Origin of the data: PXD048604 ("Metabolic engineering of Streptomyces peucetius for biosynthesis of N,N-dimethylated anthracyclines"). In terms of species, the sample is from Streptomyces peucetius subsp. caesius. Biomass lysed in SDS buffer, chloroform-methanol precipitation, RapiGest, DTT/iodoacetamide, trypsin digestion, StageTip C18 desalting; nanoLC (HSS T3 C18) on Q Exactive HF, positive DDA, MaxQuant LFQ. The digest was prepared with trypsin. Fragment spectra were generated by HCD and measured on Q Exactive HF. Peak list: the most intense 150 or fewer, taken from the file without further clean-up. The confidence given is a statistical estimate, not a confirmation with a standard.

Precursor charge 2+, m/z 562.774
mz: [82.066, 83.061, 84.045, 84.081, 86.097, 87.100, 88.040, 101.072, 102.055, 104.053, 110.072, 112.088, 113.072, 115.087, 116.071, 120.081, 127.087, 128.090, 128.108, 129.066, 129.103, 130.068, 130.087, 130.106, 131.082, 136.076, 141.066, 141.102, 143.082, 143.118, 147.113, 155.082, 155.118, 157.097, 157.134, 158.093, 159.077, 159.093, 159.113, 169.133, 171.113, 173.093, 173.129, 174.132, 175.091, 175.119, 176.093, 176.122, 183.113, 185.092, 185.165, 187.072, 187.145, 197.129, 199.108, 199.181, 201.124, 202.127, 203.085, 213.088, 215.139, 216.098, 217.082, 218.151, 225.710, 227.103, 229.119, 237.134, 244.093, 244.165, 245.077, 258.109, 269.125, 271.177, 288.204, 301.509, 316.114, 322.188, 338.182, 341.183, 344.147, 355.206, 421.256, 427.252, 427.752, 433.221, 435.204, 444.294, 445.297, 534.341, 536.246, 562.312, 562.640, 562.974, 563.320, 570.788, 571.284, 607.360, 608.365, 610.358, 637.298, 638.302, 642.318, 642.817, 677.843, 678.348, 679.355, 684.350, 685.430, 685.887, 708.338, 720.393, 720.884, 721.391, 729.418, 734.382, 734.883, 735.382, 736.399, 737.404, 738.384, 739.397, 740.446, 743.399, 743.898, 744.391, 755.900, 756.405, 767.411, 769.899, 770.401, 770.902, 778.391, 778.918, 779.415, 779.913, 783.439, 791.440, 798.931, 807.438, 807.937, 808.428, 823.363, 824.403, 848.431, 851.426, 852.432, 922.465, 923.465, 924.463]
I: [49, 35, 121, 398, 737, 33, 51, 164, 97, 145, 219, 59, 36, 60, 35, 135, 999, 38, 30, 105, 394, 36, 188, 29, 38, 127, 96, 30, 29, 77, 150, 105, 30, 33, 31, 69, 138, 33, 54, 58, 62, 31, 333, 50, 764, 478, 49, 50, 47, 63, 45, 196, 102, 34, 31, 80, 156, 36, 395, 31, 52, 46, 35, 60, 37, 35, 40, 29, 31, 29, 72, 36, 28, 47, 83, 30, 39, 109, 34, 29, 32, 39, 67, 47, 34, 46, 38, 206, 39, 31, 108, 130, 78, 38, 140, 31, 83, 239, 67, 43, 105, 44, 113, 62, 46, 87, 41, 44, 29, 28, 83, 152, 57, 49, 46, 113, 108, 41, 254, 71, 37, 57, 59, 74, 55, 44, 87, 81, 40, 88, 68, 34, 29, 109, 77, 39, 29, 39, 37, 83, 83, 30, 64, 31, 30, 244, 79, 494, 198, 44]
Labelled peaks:
E-H2O immonium: 84.045
L/I immonium: 86.097
L/I immonium iso1: 87.100
D immonium: 88.040
E immonium: 102.055
M immonium: 104.053
R-NH3 immonium: 112.088
Y immonium: 136.076
y1-NH3: 158.093
a2: 175.091
y1: 175.119
a2 iso1: 176.093
y1 iso1: 176.122
b2: 203.085
y2-NH3: 271.177
y2: 288.204
internal ADE: 316.114
y4: 444.294
y4 iso1: 445.297
y5: 607.360
y5 iso1: 608.365
y6: 736.399
y6 iso1: 737.404
y7: 851.426
y7 iso1: 852.432
y8: 922.465
y8 iso1: 923.465
y8 iso2: 924.463
Suggested sequence: AMADEYGVLR (99%)
Bond coverage: 7 of 9; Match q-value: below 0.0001; From protein: Glyceraldehyde-3-phosphate dehydrogenase (OGH68_33080, A0ABY6IJC7); Measured neutral mass: 1123.533 Da
Apparently also in the isolation window: LAHVLADAADATTMER, 3+, precursor 562.28. Ions: b3 322.188, b4 421.256, y3 435.204, b5 534.341, y4 536.246, y5 637.298, y6 708.338, b8 791.440, y7 823.363